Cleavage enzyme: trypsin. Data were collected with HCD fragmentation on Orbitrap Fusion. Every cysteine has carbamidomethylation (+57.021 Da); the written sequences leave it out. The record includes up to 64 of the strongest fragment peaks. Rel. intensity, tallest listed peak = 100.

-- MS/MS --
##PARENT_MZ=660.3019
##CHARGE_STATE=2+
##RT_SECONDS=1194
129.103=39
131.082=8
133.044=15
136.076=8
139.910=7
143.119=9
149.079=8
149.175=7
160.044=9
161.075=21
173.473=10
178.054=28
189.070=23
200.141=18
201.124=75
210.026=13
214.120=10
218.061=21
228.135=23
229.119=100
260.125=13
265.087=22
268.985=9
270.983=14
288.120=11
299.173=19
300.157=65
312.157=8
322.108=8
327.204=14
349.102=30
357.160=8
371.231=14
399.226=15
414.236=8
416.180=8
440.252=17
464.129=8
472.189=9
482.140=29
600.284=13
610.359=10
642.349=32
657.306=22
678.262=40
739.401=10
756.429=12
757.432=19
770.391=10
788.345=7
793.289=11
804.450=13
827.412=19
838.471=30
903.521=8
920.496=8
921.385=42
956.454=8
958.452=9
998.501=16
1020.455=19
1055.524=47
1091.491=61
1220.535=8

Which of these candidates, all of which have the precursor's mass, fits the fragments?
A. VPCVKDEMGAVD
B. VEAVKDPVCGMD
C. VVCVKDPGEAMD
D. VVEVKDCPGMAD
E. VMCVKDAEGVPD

Candidate B. The matched b and y ions number 2 for A, 17 for B, 3 for C, 1 for D and 1 for E.

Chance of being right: 99%
Matched peaks:
ion	m/z
y2	265.087
y3	322.108
y4	482.140
y6	678.262
y7	793.289
y8	921.385
y9	1020.455
y10	1091.491
y11	1220.535
b2	229.119
b3	300.157
b4	399.226
b6	642.349
b7	739.401
b8	838.471
b9	998.501
b10	1055.524
y4-H2O	464.129
a2	201.124
a4	371.231
internal GM-CO	161.075
internal GM	189.070
internal CG	218.061
internal DPV	312.157
internal CGM	349.102
internal PVC	357.160
internal AVKD	414.236
internal VKDP	440.252
internal DPVC	472.189
imm. C(cam)	133.044